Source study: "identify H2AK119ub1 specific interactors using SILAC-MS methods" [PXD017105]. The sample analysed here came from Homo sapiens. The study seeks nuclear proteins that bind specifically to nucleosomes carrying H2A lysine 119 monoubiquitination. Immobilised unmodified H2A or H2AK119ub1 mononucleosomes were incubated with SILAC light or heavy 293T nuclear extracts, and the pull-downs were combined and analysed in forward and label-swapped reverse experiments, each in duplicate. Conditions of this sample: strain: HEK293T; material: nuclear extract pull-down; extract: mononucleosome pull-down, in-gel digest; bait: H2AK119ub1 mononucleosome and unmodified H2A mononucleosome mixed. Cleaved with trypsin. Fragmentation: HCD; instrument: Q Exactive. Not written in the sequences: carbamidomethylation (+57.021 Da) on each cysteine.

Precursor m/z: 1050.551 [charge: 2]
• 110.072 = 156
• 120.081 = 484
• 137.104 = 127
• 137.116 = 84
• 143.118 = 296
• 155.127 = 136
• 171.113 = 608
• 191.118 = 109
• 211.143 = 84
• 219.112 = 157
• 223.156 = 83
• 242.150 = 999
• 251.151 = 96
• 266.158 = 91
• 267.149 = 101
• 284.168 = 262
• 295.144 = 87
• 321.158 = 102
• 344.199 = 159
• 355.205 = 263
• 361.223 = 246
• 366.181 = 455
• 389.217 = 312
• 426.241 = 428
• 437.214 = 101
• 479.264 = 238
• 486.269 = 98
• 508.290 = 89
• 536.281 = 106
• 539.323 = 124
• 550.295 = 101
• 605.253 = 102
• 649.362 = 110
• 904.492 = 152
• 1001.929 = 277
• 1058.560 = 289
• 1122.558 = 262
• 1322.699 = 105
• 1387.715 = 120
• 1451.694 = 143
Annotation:
y1 +K[Label:13C(6)15N(2)] 155.127
y2 +E 284.168
y3 +A 355.205
y4 +A 426.241
y5 +I 539.323
y8 +HDI 904.492
y10 +AM[Oxidation] 1122.558
y12 +SI 1322.699
b2 +AV 171.113
b3 +A 242.150
b4 +F 389.217
b5 +F 536.281
b6 +L 649.362
y1-H2O 137.116
y2-H2O 266.158
y10-CH4SO 1058.560
y13-CH4SO 1387.715
a2 143.118
a4 361.223
a5 508.290
AF-CO internal 191.118
AF internal 219.112
FF-CO internal 267.149
FF internal 295.144
AFF internal 366.181
AFFL internal 479.264
Imm-H 110.072
Imm-F 120.081
Leading candidate: AVAFFLESIAM[Oxidation]HDIIAAEK[Label:13C(6)15N(2)] (very high, 99%)
Modified residues: oxidation on M11 and a heavy SILAC label on K19
Elemental formula: C90[13C]6H150N20[15N]2O28S
Calculated mass: 2099.0853 Da
Bonds covered: 13 of 18
Protein: DNA-dependent protein kinase catalytic subunit (PRKDC, P78527)
Location: 1293-1311